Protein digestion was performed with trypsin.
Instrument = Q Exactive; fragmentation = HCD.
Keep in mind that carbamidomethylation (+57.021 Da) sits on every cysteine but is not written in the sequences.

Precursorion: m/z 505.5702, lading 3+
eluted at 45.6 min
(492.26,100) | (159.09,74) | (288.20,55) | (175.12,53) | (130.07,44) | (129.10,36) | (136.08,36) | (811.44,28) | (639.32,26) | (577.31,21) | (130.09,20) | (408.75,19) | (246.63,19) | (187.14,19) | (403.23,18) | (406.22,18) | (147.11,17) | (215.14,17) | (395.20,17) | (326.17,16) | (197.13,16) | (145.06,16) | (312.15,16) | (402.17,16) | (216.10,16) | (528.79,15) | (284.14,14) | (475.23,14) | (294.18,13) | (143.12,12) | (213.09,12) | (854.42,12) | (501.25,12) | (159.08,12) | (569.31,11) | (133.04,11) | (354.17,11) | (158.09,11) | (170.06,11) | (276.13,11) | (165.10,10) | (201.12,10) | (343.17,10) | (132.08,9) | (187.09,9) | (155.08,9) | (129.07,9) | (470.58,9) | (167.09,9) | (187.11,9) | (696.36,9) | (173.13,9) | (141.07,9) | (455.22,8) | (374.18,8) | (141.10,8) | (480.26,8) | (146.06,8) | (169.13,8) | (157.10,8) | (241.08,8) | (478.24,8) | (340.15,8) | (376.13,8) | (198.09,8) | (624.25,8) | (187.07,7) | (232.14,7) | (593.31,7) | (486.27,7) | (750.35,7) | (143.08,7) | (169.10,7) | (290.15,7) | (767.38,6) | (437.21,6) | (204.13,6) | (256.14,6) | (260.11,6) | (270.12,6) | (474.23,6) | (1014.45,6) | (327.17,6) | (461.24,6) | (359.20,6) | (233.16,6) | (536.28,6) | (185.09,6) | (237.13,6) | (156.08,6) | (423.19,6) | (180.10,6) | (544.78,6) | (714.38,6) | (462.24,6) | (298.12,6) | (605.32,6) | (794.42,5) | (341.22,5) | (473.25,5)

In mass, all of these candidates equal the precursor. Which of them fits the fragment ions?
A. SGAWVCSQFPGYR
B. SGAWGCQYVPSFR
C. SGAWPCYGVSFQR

Final answer: A, SGAWVCSQFPGYR.

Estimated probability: 0.99
Matched peaks:
133.04 → imm(C(cam))
136.08 → imm(Y)
145.06 → b2
158.09 → y1-NH3
159.09 → imm(W)
175.12 → y1
198.09 → b3-H2O
216.10 → b3
246.63 → y4 2+
374.18 → a4
376.13 → internal CSQ
395.20 → y3
402.17 → b4
473.25 → a5
475.23 → y4-NH3
492.26 → y4
501.25 → b5
639.32 → y5
750.35 → y6-NH3
767.38 → y6
854.42 → y7
1014.45 → y8